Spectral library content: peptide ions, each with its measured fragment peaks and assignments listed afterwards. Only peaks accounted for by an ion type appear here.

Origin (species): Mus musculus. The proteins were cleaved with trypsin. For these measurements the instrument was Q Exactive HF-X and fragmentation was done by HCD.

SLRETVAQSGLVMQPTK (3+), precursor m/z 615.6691
129.1023  0.95 = y1-H2O
130.0862  0.36 = y1-NH3
147.1126  0.58 = y1
173.1284  0.19 = a2
200.1031  0.23 = internal-AQ
201.1233  0.17 = b2
216.0979  0.29 = internal-QS
240.1343  0.17 = internal-SGL-H2O
248.1610  0.12 = y2
258.1449  0.15 = internal-SGL
327.2027  0.13 = y3-H2O
345.2129  1.00 = y3
357.2184  0.12 = b3
456.2439  0.29 = y4-NH3
473.2752  0.12 = y4
506.2652  0.15 = b10-H2O²⁺
587.3173  0.33 = b5
604.3124  0.75 = y5
686.3832  0.73 = b6
703.3831  0.77 = y6
757.4213  0.84 = b7
816.4546  0.21 = y7
873.4844  0.39 = y8
885.4809  0.39 = b8
960.5182  0.47 = y9
1029.5255  0.55 = b10
1071.5416  0.12 = y10-NH3
1142.6130  0.17 = b11
Est. probability: 99%

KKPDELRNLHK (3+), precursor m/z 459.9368
101.1077  0.05 = a1
110.0716  0.23 = immonium H
129.1023  0.88 = b2²⁺
130.0860  0.16 = y1-NH3
147.1125  0.22 = y1
240.1697  0.06 = b2-NH3
257.1964  0.11 = b2
266.1614  0.05 = y2-H2O
284.1728  0.05 = y2
390.7441  0.11 = y6²⁺
446.2618  0.05 = y7-H2O²⁺
454.2605  0.10 = p-NH3³⁺
552.3013  0.40 = y9-H2O²⁺
561.3060  1.00 = y9²⁺
616.3498  0.07 = b10²⁺
625.3545  0.22 = y10²⁺
725.3587  0.05 = internal-PDELRN
1024.5646  0.04 = y8
Est. probability: 99%